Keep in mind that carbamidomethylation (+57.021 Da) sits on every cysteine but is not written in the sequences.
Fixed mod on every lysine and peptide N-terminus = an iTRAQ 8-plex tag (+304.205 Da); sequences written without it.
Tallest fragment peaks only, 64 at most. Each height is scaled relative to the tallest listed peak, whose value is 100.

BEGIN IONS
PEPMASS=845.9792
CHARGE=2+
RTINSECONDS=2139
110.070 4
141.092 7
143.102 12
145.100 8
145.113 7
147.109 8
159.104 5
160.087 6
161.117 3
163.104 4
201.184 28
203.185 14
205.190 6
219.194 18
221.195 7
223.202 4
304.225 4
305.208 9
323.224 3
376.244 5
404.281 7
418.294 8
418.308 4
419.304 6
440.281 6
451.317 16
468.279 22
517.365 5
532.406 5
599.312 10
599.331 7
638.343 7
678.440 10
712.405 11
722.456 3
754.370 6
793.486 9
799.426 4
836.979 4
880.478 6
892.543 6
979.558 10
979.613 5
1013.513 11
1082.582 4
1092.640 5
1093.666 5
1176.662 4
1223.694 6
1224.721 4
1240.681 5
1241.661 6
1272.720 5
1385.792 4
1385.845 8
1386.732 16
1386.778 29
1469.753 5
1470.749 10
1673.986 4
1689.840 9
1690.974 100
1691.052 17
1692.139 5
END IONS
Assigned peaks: 451.317 -> y1 +K, 678.440 -> y3 +NL, 793.486 -> y4 +D, 892.543 -> y5 +V, 979.558 -> y6 +S, 1092.640 -> y7 +L, 1223.694 -> y8 +M, 468.279 -> b1 +Y, 599.312 -> b2 +M, 712.405 -> b3 +L, 799.426 -> b4 +S, 1013.513 -> b6 +VD, 880.478 -> b5-H2O, 440.281 -> a1, 836.979 -> precursor-H2O^2
Candidate sequences: {"YMLSVDNLK": "99%"}
Elemental formula: C62[13C]14H127N17[15N]2O21S; Precursor error: -8.7 ppm; Explained intensity: 23%; Cleavages seen: 7 of 8; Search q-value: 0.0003; Protein: Dynamin-1 (Dnm1, P39053); Species: Mus musculus; Observed mass: 1689.944 Da; Residues the ladder does not order: N7-L8

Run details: The sample originates from Mus musculus. Sample conditions: material: cultured fibroblast cells; time: 24 h treatment; medium: DMEM with 10% fetal bovine serum; mixed in run: normal NIH-3T3 and Ras-transformed NIH-3T3 cells treated with vehicle (DMSO), geldanamycin, PU-H71 or pochoxime A. The protease used was trypsin. Note that the instrument was TripleTOF 5600.